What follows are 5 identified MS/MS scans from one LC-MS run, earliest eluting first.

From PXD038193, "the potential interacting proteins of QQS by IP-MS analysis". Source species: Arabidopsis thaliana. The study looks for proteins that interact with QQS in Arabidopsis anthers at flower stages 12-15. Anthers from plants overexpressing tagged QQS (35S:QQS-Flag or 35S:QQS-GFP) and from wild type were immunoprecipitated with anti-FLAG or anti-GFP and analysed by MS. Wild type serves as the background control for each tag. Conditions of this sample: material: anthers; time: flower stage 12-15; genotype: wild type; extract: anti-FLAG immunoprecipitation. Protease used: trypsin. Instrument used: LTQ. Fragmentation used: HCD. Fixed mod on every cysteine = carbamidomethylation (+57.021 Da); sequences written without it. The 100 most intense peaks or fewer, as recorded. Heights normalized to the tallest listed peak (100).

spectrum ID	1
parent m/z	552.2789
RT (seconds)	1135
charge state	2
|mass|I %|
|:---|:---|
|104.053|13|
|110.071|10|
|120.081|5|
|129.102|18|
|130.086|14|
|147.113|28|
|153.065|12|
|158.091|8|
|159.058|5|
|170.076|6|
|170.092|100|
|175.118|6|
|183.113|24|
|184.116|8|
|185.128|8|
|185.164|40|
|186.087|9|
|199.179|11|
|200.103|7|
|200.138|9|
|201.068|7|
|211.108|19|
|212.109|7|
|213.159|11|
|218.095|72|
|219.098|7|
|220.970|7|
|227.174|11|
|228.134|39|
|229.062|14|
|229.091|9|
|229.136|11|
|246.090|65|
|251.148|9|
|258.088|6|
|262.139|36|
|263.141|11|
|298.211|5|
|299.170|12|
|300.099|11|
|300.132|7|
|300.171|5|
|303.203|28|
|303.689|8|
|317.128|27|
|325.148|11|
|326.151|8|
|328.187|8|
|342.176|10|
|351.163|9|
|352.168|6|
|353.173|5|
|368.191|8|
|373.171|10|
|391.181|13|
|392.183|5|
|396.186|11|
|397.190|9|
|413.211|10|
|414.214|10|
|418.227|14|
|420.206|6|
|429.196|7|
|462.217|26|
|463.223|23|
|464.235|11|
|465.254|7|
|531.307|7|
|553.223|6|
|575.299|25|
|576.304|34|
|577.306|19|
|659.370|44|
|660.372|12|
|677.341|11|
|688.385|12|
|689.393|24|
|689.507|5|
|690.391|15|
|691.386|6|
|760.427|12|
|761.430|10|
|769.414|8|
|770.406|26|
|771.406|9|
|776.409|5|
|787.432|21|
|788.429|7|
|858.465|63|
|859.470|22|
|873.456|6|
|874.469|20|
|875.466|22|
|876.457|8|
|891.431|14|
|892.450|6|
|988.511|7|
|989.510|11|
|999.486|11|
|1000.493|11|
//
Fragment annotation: 147.113 is y1; 303.203 is y3; 418.227 is y4; 531.307 is y5; 659.370 is y7; 787.432 is y8; 858.465 is y9; 989.510 is y10; 246.090 is b2; 317.128 is b3; 129.102 is y1-H2O; 130.086 is y1-NH3; 769.414 is y8-H2O; 770.406 is y8-NH3; 229.062 is b2-NH3; 300.099 is b3-NH3; 218.095 is a2; 104.053 is immonium M; 219.098 is a2 isotope; 660.372 is y7 isotope; 771.406 is y8-NH3 isotope; 788.429 is y8 isotope; 859.470 is y9 isotope
Proposed peptide: NMAQGALDGVK
Confidence: 99%
Could also be: nothing close
Precursor mass error: -0.8 ppm
Share of listed intensity explained: 35%
Probably mixed in: LNNAILAEDK, charge 2, m/z 550.80; its peaks: 228.134 is b2; 262.139 is y2; 342.176 is b3; 391.181 is y3; 413.211 is b4; 462.217 is y4; 575.299 is y5; 688.385 is y6

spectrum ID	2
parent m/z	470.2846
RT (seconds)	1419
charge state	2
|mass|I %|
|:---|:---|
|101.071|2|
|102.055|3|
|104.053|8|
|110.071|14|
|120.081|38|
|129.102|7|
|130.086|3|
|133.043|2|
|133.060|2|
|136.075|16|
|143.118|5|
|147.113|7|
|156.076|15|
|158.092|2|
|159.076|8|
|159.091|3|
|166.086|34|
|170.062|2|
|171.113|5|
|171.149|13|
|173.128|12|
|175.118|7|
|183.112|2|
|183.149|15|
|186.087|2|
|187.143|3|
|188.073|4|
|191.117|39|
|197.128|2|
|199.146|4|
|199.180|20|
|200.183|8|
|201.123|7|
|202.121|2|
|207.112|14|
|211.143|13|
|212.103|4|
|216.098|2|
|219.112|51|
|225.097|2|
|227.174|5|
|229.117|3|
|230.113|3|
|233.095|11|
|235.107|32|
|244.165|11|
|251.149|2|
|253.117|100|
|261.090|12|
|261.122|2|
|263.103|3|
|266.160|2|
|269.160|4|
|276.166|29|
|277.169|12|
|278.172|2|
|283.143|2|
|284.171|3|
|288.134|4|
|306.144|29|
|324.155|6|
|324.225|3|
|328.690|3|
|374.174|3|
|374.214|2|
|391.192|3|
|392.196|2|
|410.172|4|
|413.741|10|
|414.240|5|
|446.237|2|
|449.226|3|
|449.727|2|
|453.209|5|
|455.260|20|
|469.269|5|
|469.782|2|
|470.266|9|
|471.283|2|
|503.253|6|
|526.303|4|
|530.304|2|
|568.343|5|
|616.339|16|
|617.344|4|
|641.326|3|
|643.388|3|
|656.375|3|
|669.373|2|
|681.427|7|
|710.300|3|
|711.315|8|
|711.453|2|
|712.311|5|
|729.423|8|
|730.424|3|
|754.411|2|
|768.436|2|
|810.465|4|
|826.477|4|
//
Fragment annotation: 175.118 is y1; 374.214 is y3; 503.253 is y4; 616.339 is y5; 729.423 is y6; 826.477 is y7; 413.741 is y7^2+; 211.143 is b2; 324.225 is b3; 158.092 is y1-NH3; 183.149 is a2; 101.071 is immonium Q; 102.055 is immonium E; 414.240 is y7^2+ isotope; 617.344 is y5 isotope; 730.424 is y6 isotope
Proposed peptide: LPIIEAQR
Confidence: 90%
Could also be: nothing close
Precursor mass error: -0.3 ppm
Share of listed intensity explained: 12%

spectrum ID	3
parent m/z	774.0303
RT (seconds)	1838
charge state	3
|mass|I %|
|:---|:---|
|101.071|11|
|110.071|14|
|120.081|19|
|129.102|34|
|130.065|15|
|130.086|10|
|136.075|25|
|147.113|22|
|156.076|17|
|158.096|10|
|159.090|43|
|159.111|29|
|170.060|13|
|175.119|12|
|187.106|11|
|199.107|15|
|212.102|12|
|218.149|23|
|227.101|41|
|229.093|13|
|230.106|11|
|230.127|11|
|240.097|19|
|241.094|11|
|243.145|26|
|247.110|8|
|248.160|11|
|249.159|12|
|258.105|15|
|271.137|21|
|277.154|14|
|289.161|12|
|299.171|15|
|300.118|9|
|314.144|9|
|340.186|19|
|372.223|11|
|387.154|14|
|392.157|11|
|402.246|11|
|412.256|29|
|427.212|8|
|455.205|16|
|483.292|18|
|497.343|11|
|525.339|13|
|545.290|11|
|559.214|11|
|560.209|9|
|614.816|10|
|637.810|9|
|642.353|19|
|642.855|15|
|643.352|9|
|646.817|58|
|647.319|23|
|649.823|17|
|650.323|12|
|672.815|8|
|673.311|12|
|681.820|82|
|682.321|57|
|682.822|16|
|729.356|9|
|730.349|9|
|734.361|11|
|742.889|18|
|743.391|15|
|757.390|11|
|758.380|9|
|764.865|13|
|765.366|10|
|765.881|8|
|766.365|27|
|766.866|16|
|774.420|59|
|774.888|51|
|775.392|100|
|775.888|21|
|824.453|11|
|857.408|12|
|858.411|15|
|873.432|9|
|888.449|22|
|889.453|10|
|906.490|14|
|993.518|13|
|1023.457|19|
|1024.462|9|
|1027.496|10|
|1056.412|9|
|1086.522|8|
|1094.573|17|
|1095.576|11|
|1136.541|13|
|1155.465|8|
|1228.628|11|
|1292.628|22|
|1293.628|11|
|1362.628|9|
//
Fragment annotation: 147.113 is y1; 218.149 is y2; 545.290 is y5; 888.449 is y8; 642.353 is y12^2+; 129.102 is y1-H2O; 130.086 is y1-NH3; 824.453 is y8-CH4SO; 230.127 is a2; 120.081 is immonium F; 159.090 is immonium W; 642.855 is y12^2+ isotope; 643.352 is y12^2+ 2nd isotope; 889.453 is y8 isotope
Proposed peptide: WAENFCNDPAVKPVM(ox)PETAK
Confidence: 90%
Could also be: nothing close
Precursor mass error: +1.2 ppm
Share of listed intensity explained: 14%

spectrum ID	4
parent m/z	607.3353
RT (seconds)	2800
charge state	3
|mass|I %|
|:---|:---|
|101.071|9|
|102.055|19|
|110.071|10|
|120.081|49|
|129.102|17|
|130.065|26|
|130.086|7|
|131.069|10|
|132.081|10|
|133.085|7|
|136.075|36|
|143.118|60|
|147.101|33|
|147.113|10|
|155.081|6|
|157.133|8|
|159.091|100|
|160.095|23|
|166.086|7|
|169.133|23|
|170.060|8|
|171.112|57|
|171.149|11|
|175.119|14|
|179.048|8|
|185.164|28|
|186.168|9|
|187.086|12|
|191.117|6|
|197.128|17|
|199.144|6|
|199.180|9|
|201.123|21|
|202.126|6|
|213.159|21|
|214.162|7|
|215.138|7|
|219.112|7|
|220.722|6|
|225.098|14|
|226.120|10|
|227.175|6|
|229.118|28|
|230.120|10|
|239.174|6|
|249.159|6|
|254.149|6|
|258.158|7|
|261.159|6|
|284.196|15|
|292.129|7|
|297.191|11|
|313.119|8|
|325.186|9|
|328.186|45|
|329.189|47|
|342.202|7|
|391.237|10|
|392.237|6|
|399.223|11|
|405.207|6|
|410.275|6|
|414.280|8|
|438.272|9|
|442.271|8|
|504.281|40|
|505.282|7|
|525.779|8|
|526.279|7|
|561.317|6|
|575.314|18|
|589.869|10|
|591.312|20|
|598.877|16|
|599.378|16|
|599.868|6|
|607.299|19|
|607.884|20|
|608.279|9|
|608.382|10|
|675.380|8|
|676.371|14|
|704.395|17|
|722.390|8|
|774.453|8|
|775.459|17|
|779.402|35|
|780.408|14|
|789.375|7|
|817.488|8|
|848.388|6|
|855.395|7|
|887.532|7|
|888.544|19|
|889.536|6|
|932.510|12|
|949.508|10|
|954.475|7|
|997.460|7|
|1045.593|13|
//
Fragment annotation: 175.119 is y1; 405.207 is y3; 575.314 is y5; 779.402 is y7; 949.508 is y9; 171.112 is b2; 284.196 is b3; 143.118 is a2; 101.071 is immonium Q; 102.055 is immonium E; 120.081 is immonium F; 780.408 is y7 isotope
Proposed peptide: VAIVTASTQGIGFGITER
Confidence: 90%
Could also be: nothing close
Precursor mass error: +0.1 ppm
Share of listed intensity explained: 21%
Protein match: Short-chain dehydrogenase/reductase SDRA (SDRA, Q9S9W2)
Probably mixed in: AGPVLVAVNPFK, charge 2, m/z 606.36; its peaks: 147.113 is y1; 226.120 is b3; 325.186 is b4; 438.272 is b5; 675.380 is y6; 774.453 is y7; 887.532 is y8

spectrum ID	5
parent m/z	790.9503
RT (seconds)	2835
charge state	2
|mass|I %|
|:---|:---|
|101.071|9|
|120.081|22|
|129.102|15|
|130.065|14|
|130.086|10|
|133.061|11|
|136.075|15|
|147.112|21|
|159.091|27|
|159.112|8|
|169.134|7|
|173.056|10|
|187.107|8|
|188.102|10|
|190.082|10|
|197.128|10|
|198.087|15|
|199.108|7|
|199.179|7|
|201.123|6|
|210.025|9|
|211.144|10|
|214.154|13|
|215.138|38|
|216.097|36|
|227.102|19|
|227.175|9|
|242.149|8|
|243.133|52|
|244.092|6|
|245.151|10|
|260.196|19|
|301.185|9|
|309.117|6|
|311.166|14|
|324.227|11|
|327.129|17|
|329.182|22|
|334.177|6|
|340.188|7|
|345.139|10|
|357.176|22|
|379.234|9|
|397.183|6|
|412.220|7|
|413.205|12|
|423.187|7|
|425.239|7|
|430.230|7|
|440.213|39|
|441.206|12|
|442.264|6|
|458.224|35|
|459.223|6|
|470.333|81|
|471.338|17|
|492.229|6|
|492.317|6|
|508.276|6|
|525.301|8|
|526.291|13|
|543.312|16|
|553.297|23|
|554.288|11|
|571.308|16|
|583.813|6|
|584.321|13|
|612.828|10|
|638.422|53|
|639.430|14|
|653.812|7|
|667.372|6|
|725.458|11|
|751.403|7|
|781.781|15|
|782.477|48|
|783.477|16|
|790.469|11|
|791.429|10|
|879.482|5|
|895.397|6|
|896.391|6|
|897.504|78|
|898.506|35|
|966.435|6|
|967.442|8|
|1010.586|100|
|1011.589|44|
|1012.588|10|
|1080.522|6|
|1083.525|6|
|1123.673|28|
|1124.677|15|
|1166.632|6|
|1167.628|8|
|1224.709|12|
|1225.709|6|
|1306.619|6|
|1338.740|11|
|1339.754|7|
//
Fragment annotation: 147.112 is y1; 260.196 is y2; 470.333 is y4; 638.422 is y6; 725.458 is y7; 782.477 is y8; 897.504 is y9; 1010.586 is y10; 1123.673 is y11; 1224.709 is y12; 243.133 is b2; 357.176 is b3; 458.224 is b4; 571.308 is b5; 129.102 is y1-H2O; 130.086 is y1-NH3; 440.213 is b4-H2O; 553.297 is b5-H2O; 215.138 is a2; 329.182 is a3; 430.230 is a4; 543.312 is a5; 173.056 is internal DG; 188.102 is internal NT-CO; 198.087 is internal NT-H2O; 199.179 is internal LL-CO; 211.144 is internal PL; 216.097 is internal NT; 227.175 is internal LL; 244.092 is internal EN; 324.227 is internal PLL; 327.129 is internal ENT-H2O; 345.139 is internal ENT; 379.234 is internal PAPL; 442.264 is internal NTLL; 492.317 is internal PAPLL; 459.223 is b4 isotope; 471.338 is y4 isotope; 639.430 is y6 isotope; 783.477 is y8 isotope; 898.506 is y9 isotope; 1011.589 is y10 isotope; 1012.588 is y10 2nd isotope; 1124.677 is y11 isotope; 1225.709 is y12 isotope
Proposed peptide: LENTLLDGSPAPLLK
Confidence: 99%
Could also be: nothing close
Precursor mass error: +2.5 ppm
Share of listed intensity explained: 67%